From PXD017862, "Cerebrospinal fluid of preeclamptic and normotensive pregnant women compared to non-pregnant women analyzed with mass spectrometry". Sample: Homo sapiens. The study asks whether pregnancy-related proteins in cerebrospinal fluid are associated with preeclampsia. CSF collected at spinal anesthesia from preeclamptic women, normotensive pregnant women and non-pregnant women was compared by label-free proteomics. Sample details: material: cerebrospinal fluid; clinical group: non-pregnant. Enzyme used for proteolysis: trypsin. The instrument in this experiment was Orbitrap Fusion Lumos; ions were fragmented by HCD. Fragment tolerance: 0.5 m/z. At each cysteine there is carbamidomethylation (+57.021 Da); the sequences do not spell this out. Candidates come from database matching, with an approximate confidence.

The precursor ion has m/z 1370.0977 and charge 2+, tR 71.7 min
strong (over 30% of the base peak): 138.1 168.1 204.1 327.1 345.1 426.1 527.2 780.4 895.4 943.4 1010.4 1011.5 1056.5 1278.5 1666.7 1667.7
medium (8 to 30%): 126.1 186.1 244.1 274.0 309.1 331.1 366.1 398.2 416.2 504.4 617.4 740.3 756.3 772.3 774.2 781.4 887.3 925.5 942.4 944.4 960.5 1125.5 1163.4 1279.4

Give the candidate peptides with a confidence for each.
{"ENTVTNDWIPEGEEDDDYLDLEK": "very strong, 99%"}

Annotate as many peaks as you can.
y4 504.4
y5 617.4
y6 780.4
y7 895.4
y8 1010.4
y9 1125.5
y14 1666.7
b2 244.1
b3 345.1
b7 774.2
b8 960.5
b3-H2O 327.1
b4-H2O 426.1
b5-H2O 527.2
b7-H2O 756.3
b8-H2O 942.4
b8-NH3 943.4
b9-NH3 1056.5
a4 416.2
y6 M+1 781.4
b8-NH3 M+1 944.4
y14 M+1 1667.7

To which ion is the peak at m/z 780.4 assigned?
Ion y6 is the peak at m/z 780.4: the last 6 residues (YLDLEK), charge 1+.